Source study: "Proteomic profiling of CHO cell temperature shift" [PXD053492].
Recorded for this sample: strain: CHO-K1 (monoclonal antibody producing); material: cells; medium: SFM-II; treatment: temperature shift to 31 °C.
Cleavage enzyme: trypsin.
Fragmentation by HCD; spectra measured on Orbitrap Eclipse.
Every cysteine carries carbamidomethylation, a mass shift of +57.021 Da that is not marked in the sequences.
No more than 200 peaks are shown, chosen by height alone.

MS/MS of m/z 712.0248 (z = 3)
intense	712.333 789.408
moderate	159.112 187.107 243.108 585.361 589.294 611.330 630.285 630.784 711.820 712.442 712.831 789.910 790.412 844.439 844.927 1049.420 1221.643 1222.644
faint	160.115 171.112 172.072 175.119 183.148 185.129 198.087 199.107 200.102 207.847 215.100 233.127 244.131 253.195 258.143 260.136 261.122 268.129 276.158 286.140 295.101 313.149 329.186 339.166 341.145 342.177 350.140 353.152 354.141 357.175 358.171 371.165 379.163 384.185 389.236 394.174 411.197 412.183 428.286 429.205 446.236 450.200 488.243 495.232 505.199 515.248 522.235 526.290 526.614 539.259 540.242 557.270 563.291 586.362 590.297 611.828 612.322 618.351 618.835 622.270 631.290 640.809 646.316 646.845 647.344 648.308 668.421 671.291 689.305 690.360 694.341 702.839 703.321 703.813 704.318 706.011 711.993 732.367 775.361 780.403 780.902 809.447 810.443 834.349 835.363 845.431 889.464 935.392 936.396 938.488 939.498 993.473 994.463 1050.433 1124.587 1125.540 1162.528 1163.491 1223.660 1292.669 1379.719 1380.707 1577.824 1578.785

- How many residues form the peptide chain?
  It contains 21 residues.

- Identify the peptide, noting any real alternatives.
  - SVGNAQPTSAPSVESHPVLEK: 0.99

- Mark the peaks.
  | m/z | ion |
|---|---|
| 276.158 | y2 +EK |
| 389.236 | y3 +L |
| 585.361 | y5 +PV |
| 809.447 | y7 +SH |
| 938.488 | y8 +E |
| 1124.587 | y10 +SV |
| 1221.643 | y11 +P |
| 611.330 | y11++ |
| 1292.669 | y12 +A |
| 646.845 | y12++ |
| 1379.719 | y13 +S |
| 690.360 | y13++ |
| 1577.824 | y15 +PT |
| 789.408 | y15++ |
| 187.107 | b2 +SV |
| 244.131 | b3 +G |
| 358.171 | b4 +N |
| 429.205 | b5 +A |
| 557.270 | b6 +Q |
| 775.361 | b16++ |
| 258.143 | y2-H2O |
| 732.367 | y14-NH3++ |
| 780.403 | y15-H2O++ |
| 780.902 | y15-NH3++ |
| 844.439 | y16-H2O++ |
| 844.927 | y16-NH3++ |
| 341.145 | b4-NH3 |
| 411.197 | b5-H2O |
| 412.183 | b5-NH3 |
| 539.259 | b6-H2O |
| 540.242 | b6-NH3 |
| 993.473 | b11-NH3 |
| 159.112 | a2 |
| 171.112 | int PT-CO |
| 172.072 | int GN |
| 199.107 | int PT |
| 200.102 | int AQ |
| 243.108 | int GNA |
| 268.129 | int PTS-H2O |
| 286.140 | int PTS |
| 342.177 | int VGNA |
| 354.141 | int ESH |
| 357.175 | int PTSA |
| 371.165 | int GNAQ |
| 160.115 | a2 13C |
| 586.362 | y5 13C |
| 611.828 | y11++ 13C |
| 647.344 | y12++ 13C |
| 789.910 | y15++ 13C |
| 790.412 | y15++ 13C2 |
| 845.431 | y16-NH3++ 13C |
| 939.498 | y8 13C |
| 1222.644 | y11 13C |

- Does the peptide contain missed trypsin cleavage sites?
  Zero.

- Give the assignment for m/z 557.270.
  The peak at m/z 557.270 belongs to b6, i.e. the first 6 residues (SVGNAQ), charge 1+.

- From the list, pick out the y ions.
  y2, y3, y5, y7, y8, y10, y11, y12, y13 and y15.